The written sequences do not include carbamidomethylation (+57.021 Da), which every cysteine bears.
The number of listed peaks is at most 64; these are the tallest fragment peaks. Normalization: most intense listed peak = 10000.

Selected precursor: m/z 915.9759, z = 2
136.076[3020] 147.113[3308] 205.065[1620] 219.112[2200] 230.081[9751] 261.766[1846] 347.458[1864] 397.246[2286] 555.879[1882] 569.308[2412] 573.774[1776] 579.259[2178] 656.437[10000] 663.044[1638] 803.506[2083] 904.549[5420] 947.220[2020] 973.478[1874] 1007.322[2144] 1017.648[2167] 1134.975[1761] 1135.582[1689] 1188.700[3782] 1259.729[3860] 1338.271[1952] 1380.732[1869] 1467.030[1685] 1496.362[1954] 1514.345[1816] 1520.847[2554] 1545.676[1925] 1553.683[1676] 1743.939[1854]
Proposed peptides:
- YM(+15.99)GGFAGNITFPSVILK (confidence 99%)
Modified residues: oxidation on M2
Calculated monoisotopic mass: 1829.9386 Da
Explained intensity: 49%
Bond coverage: 8 of 16
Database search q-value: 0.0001
Protein match: NADH dehydrogenase [ubiquinone] 1 beta subcomplex subunit 3 (Ndufb3, Q9CQZ6)
Peak identities:
656.437	y6
904.549	y8
1259.729	y12
1188.700	y11
147.113	y1
136.076	imm. Y
1520.847	y15
397.246	PSVI internal
219.112	FA internal
579.259	b6-CH4SO
1017.648	y9
803.506	y7
205.065	M(+15.99)G internal

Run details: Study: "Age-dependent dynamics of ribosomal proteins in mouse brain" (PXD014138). Sample species: Mus musculus. Cleaved with trypsin. Spectra from Orbitrap Fusion.